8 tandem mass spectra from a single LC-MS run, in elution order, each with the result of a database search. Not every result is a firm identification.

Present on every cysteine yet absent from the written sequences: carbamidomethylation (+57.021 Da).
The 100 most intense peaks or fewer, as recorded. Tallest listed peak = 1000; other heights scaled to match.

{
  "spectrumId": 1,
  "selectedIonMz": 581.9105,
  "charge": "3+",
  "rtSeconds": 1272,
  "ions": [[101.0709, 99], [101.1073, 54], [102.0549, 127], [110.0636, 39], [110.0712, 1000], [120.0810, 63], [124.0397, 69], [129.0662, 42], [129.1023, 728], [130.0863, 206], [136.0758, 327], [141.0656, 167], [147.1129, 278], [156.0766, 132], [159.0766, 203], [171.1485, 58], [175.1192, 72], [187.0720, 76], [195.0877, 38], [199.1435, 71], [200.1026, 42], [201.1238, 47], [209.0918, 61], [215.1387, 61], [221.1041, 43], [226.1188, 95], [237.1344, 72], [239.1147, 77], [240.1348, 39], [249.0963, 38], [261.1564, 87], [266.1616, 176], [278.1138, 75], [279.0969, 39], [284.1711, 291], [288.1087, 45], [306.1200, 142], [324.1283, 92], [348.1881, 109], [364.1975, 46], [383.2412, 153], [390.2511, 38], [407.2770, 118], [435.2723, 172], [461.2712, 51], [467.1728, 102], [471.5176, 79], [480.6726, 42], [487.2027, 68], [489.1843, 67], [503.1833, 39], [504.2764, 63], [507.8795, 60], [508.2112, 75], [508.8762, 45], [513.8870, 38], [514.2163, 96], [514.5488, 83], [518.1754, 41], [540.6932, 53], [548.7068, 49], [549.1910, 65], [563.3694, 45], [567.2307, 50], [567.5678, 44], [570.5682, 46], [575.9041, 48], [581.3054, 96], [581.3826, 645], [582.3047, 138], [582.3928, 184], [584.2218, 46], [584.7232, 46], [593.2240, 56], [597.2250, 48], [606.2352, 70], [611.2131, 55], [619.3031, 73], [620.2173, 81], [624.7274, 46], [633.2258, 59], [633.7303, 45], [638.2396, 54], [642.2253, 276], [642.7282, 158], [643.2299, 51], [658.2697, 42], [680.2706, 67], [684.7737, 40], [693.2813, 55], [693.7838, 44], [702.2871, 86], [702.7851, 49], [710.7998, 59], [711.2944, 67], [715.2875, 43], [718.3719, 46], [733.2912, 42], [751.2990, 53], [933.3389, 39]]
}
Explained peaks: 110.07 (immonium H), 129.10 (y1-H2O), 136.08 (immonium Y), 147.11 (y1), 642.23 (b12++), 130.09 (y1-NH3), 159.08 (a2), 642.73 (b12++ isotope), 306.12 (b3-H2O), 102.05 (immonium E), 348.19 (y3), 324.13 (b3), 261.16 (y2), 702.29 (y13-NH3++), 187.07 (b2), 710.80 (y13++), 633.23 (b12-H2O++), 101.11 (immonium K), 461.27 (y4), 643.23 (b12++ 2nd isotope), 702.79 (y13-NH3++ isotope), 575.90 (precursor-H2O+++), 584.72 (b11++), 633.73 (b12-H2O++ isotope), 733.29 (b14-H2O++), 503.18 (b10++)
Rank 1: GEHTEAEGGVYDISNK with a calcium ion in place of two protons (+37.947 Da) (unlocalised)
Match probability: 90%

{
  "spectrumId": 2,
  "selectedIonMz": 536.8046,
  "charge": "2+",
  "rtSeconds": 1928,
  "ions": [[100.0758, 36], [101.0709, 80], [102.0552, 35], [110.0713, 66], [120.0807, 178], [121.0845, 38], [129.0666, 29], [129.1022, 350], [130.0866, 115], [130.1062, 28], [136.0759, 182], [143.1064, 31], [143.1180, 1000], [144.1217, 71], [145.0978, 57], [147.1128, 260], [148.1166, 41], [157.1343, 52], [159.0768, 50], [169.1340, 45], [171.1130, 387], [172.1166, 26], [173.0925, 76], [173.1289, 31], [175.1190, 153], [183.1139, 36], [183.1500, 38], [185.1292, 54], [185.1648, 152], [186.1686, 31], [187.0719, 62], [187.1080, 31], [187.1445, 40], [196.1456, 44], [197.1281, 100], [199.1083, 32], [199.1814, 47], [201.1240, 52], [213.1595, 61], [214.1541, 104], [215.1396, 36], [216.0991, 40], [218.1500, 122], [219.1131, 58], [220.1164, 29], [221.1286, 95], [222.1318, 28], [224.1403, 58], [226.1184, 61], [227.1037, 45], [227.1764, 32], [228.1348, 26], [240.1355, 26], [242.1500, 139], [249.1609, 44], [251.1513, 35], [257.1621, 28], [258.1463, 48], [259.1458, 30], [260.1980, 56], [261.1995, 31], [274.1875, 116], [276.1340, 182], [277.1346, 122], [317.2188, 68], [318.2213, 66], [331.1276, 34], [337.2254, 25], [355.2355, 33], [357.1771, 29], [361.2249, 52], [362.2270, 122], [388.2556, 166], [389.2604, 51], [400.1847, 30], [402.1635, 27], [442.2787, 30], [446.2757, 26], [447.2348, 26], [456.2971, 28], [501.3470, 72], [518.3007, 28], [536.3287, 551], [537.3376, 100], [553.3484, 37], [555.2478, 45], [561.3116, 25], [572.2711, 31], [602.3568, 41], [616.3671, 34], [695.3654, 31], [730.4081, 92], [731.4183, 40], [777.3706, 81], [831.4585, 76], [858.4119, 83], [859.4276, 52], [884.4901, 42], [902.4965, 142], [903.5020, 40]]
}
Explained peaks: none
Rank 1: no confident match

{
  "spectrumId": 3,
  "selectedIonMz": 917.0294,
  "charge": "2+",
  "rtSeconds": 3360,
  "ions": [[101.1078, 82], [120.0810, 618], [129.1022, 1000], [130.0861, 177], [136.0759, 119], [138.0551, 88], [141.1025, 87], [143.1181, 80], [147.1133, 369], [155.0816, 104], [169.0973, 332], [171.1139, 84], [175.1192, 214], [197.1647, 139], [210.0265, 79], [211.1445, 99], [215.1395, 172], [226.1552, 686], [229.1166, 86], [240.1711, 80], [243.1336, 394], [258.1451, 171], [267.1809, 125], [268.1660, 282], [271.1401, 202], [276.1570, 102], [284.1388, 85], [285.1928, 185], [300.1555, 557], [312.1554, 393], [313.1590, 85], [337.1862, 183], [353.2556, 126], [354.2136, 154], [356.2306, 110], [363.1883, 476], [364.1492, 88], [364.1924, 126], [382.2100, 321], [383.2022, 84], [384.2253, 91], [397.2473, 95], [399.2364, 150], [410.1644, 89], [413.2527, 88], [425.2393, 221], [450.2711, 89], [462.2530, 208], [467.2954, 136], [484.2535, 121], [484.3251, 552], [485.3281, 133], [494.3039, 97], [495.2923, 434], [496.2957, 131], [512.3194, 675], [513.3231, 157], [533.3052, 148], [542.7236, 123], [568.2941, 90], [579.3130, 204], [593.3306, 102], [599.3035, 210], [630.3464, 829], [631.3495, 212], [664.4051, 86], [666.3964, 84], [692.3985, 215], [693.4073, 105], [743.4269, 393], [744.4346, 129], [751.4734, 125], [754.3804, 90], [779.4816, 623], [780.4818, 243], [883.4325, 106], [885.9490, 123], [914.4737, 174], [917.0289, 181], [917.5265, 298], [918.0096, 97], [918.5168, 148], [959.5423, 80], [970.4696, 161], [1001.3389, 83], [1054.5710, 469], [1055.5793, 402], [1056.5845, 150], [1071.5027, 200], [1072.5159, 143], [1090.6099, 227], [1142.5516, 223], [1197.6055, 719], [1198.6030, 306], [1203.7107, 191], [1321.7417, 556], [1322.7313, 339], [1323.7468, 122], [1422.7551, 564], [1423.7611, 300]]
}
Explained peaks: none
Rank 1: no peptide assigned

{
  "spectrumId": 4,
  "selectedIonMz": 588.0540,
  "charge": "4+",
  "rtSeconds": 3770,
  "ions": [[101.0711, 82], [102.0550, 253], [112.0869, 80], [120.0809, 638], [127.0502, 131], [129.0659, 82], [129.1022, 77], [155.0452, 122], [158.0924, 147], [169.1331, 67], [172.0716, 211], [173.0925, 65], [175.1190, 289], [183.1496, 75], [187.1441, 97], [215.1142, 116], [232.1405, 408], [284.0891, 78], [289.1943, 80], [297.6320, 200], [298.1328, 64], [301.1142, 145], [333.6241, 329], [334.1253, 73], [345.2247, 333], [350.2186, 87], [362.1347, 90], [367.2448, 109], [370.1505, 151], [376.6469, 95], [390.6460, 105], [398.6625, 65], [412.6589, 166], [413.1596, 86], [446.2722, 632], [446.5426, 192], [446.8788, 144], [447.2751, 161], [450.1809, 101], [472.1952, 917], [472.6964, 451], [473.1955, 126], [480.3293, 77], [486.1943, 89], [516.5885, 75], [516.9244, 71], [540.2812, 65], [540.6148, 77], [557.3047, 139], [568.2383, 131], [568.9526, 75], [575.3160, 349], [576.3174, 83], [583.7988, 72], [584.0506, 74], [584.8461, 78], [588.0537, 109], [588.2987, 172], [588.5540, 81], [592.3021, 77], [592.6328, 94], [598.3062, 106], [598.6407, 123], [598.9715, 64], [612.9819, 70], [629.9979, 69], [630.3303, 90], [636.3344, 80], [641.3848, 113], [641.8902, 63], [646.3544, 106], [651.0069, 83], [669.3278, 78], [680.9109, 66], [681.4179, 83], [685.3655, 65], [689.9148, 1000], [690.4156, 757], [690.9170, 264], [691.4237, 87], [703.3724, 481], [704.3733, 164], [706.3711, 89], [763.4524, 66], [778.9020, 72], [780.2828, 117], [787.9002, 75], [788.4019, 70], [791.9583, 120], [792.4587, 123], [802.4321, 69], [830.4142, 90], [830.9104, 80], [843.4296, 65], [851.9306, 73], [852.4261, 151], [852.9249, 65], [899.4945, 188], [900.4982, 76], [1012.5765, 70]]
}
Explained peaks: 689.91 (y13++), 690.42 (y13++ isotope), 120.08 (immonium F), 446.27 (y4), 703.37 (y7), 232.14 (y2), 575.32 (y5), 345.22 (y3), 175.12 (y1), 690.92 (y13++ 2nd isotope), 102.06 (immonium E), 172.07 (b2), 899.49 (y9), 704.37 (y7 isotope), 447.28 (y4 isotope), 852.43 (b16++), 158.09 (y1-NH3), 301.11 (b3), 557.30 (y5-H2O), 792.46 (y15++ isotope), 155.05 (b2-NH3), 791.96 (y15++), 215.11 (y2-NH3), 641.38 (y12++), 588.05 (precursor++++), 367.24 (int. PIR), 646.35 (y6), 691.42 (y13++ 3rd isotope), 576.32 (y5 isotope), 681.42 (y13-H2O++ isotope), 101.07 (int. GA-CO), 129.07 (int. GA), 112.09 (immonium R-NH3), 584.85 (y11++), 284.09 (b3-NH3), 480.33 (int. PIRI), 900.50 (y9 isotope), 584.05 (precursor-NH3++++ isotope), 583.80 (precursor-NH3++++), 1012.58 (y10), 612.98 (y17+++), 680.91 (y13-H2O++), 763.45 (y14++), 852.92 (b16++ isotope), 685.37 (y7-H2O), 641.89 (y12++ isotope)
Rank 1: GNEVLDTGFPIRIPVGAETLGR and a calcium ion in place of two protons (+37.947 Da), position not fixed by the fragments
Match probability: 90%
Protein: ATP synthase subunit beta (F6KMX5)

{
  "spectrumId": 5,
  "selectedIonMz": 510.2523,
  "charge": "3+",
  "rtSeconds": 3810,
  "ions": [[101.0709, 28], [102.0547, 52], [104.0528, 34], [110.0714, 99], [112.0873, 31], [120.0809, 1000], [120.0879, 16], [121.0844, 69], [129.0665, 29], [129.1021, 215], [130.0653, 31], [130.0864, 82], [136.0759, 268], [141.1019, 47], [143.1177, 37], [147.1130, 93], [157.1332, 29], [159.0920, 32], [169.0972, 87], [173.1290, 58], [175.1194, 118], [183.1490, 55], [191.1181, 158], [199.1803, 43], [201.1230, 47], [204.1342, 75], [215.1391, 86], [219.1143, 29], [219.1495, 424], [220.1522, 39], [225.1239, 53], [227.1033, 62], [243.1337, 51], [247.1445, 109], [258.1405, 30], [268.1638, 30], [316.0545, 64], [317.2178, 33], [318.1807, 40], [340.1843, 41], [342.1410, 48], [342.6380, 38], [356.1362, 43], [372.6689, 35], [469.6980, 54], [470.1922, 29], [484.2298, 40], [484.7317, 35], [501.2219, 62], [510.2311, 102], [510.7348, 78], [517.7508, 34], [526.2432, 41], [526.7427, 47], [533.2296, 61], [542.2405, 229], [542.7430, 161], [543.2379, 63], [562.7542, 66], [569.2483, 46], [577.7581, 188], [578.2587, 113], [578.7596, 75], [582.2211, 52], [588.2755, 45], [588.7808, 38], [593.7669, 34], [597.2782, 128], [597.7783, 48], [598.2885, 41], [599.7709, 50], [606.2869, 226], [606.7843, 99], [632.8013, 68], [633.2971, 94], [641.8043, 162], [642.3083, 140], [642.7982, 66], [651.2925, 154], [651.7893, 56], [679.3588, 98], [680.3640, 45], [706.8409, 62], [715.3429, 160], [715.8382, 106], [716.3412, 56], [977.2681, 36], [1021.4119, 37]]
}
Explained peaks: 120.08 (immonium F), 219.15 (a2), 606.29 (y11++), 129.10 (y1-H2O), 641.80 (y12++), 715.34 (y13++), 191.12 (int. FA-CO), 642.31 (y12++ isotope), 597.28 (y11-H2O++), 247.14 (b2), 715.84 (y13++ isotope), 606.78 (y11++ isotope), 633.30 (y12-NH3++), 147.11 (y1), 169.10 (int. AP), 215.14 (int. EI-CO), 130.09 (y1-NH3), 204.13 (y2), 121.08 (immonium F isotope), 632.80 (y12-H2O++), 173.13 (int. IS-CO), 716.34 (y13++ 2nd isotope), 225.12 (int. EI-H2O), 582.22 (b5), 102.05 (immonium E), 243.13 (int. EI), 597.78 (y11-H2O++ isotope), 141.10 (int. AP-CO), 201.12 (int. IS), 318.18 (b3), 220.15 (a2 isotope), 104.05 (immonium M), 317.22 (y3), 219.11 (int. FA)
Rank 1: VFAPEEISAMVLGK with a calcium ion in place of two protons (+37.947 Da) (unlocalised)
Match probability: 90%

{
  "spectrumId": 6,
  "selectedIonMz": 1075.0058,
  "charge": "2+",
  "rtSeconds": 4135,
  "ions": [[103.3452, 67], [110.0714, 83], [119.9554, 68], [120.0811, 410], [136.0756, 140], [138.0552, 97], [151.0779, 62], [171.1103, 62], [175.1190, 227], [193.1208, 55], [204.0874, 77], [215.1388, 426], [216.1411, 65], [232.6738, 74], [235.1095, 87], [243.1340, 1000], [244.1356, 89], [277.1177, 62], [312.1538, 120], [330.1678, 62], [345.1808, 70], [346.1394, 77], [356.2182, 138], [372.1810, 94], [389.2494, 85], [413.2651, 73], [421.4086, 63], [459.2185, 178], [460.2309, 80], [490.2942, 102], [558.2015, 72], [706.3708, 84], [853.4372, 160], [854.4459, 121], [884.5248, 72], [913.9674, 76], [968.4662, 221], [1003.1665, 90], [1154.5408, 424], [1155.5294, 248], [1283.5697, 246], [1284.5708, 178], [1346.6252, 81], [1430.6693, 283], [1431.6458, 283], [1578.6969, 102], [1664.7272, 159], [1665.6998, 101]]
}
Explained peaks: none
Rank 1: none found

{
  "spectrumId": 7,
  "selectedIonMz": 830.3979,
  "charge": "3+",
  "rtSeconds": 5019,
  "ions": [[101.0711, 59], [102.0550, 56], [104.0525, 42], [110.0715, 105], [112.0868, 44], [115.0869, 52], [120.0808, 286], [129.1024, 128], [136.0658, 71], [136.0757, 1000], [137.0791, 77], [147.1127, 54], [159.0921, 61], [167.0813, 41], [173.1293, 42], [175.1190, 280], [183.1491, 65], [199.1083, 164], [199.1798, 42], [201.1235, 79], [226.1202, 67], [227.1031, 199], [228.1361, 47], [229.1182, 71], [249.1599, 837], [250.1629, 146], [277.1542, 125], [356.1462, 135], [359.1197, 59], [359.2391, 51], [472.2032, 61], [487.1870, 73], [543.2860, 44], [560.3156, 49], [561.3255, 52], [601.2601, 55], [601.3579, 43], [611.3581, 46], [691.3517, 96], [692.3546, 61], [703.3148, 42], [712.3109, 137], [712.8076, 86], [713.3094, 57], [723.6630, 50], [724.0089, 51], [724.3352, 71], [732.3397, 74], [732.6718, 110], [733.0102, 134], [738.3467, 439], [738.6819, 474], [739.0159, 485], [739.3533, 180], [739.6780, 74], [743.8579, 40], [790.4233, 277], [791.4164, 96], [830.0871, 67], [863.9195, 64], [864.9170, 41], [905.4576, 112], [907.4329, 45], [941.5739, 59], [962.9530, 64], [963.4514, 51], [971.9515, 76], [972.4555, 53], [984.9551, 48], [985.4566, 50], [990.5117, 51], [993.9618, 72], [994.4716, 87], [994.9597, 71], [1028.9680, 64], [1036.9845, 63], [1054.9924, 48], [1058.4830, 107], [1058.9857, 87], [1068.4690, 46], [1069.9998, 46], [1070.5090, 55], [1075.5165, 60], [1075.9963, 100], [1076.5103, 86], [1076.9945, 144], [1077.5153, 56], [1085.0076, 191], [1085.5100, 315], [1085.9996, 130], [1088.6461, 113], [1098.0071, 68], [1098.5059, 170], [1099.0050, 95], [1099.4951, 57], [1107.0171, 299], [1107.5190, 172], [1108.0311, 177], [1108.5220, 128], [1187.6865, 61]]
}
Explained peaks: 136.08 (immonium Y), 249.16 (a2), 739.02 (y20+++ 2nd isotope), 738.68 (y20+++ isotope), 738.35 (y20+++), 1107.02 (y20++), 175.12 (y1), 790.42 (y7), 227.10 (int. PE), 739.35 (y20+++ 3rd isotope), 1107.52 (y20++ isotope), 1098.51 (y20-NH3++), 199.11 (int. PE-CO), 250.16 (a2 isotope), 356.15 (int. PEE), 277.15 (b2), 1058.48 (y19++), 691.35 (y6), 1099.01 (y20-NH3++ isotope), 994.47 (y18++ isotope), 1058.99 (y19++ isotope), 201.12 (int. IS), 137.08 (immonium Y isotope), 487.19 (int. PEEM), 993.96 (y18++), 1098.01 (y20-H2O++), 863.92 (y16++), 472.20 (y8++), 692.35 (y6 isotope), 101.07 (immonium Q), 102.06 (immonium E), 359.24 (y3), 985.46 (y18-H2O++ isotope), 560.32 (y5), 984.96 (y18-H2O++), 112.09 (immonium R-NH3), 543.29 (y5-NH3), 104.05 (immonium M), 173.13 (int. IS-CO)
Rank 1: IYPEEMIQTGISAIDVMNSIAR plus a calcium ion in place of two protons (+37.947 Da), site not determined
Match probability: 90%

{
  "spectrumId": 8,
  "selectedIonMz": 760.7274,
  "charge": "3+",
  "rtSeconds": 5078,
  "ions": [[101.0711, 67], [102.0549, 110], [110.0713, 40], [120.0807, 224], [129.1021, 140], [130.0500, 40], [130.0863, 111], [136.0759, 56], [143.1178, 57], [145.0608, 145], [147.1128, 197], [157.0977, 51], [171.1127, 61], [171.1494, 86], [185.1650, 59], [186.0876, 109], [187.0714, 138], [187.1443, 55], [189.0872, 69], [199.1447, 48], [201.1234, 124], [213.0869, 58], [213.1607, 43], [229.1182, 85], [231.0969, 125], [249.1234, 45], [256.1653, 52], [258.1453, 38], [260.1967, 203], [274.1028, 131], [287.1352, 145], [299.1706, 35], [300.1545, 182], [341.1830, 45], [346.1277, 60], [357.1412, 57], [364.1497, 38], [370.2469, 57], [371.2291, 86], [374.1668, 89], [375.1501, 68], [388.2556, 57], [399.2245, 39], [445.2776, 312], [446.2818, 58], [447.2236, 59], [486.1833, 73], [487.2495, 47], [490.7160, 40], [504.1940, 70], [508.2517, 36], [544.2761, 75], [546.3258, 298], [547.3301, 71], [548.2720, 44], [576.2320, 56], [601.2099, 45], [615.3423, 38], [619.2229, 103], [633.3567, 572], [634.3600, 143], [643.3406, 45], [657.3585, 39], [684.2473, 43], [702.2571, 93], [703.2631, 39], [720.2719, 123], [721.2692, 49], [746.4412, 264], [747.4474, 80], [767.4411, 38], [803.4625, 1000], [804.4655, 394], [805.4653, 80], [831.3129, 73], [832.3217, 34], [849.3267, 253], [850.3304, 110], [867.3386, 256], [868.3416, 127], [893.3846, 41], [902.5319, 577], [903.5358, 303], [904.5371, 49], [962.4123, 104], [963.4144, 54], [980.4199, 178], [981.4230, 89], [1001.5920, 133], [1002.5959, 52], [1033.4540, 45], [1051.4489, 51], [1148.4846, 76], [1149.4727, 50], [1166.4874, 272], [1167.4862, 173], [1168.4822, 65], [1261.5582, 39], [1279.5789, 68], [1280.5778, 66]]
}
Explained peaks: none
Rank 1: no peptide assigned

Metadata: The protein sample was treated with trypsin for digestion. Instrument = Q Exactive Plus; fragmentation = HCD.